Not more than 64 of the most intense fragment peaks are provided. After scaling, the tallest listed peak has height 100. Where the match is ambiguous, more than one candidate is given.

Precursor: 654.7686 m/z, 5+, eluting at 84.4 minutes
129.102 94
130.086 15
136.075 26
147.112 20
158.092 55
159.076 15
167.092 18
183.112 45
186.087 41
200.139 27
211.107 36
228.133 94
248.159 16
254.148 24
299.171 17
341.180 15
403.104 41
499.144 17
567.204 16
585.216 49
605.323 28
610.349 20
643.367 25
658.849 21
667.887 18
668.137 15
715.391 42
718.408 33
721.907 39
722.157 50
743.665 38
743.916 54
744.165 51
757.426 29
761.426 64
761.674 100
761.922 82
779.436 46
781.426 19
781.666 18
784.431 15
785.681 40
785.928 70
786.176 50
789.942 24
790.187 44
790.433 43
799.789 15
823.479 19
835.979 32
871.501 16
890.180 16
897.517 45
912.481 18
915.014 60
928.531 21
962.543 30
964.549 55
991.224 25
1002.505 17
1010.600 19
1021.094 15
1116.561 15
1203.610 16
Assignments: y8 = 912.481, y10 +QY = 1203.610, y11²⁺ +I = 658.849, y12²⁺ +L = 715.391, y13²⁺ +K = 779.436, y14²⁺ +L = 835.979, y15²⁺ +A = 871.501, y16²⁺ +S = 915.014, y16³⁺ = 610.349, y17²⁺ +V = 964.549, y17³⁺ = 643.367, y18²⁺ +I = 1021.094, y21³⁺ +KDL = 799.789, y22³⁺ +A = 823.479, y24³⁺ +SL = 890.180, y25³⁺ +D = 928.531, y27³⁺ +ST = 991.224, b2 +IN = 228.133, b3 +A = 299.171, b11 = 1116.561, y7-H2O = 757.426, b2-NH3 = 211.107, a2 = 200.139, Imm-Y = 136.075
Candidates, best first:
1) INASTDSLAKDLIVSALKLIQYHLTQQTKG 0.99
Chemical formula: C145H245N39O46; From protein: A-kinase anchor protein 4 (AKAP4, Q5JQC9); Precursor neutral mass: 3268.807 Da; Order taken from the database: I1-N2, S4-T5, S7-L8, K10-D11, Q21-Y22, H23-G30

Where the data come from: Organism(s): Homo sapiens. Sample conditions: material: ejaculated spermatozoa. Fragmentation was carried out by HCD.